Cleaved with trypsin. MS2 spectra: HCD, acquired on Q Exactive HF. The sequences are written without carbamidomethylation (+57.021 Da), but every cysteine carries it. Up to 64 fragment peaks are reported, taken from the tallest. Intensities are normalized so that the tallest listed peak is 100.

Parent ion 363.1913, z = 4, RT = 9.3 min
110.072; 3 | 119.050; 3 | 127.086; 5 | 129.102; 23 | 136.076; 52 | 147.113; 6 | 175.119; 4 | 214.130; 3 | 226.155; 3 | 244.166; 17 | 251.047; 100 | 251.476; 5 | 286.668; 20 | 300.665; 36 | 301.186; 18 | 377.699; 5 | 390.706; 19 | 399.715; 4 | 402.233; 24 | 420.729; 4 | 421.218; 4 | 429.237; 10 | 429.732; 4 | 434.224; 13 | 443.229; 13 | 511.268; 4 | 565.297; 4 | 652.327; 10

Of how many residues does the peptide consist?
Peptide length = 13 residues.

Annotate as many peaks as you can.
147.113 [y_1+ +K] | 244.166 [y_2+ +P] | 301.186 [y_3+ +G] | 402.233 [y_4+ +T] | 565.297 [y_5+ +Y] | 652.327 [y_6+ +S] | 300.665 [b_5++] | 399.715 [b_7++ +PT] | 443.229 [b_8++ +S] | 129.102 [y_1-H2O+] | 226.155 [y_2-H2O+] | 390.706 [b_7-H2O++] | 434.224 [b_8-H2O++] | 214.130 [internal RG] | 136.076 [immonium Y]

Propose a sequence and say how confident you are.
1) RRGETPTSYTGPK	99%

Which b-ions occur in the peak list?
b5, b7 and b8.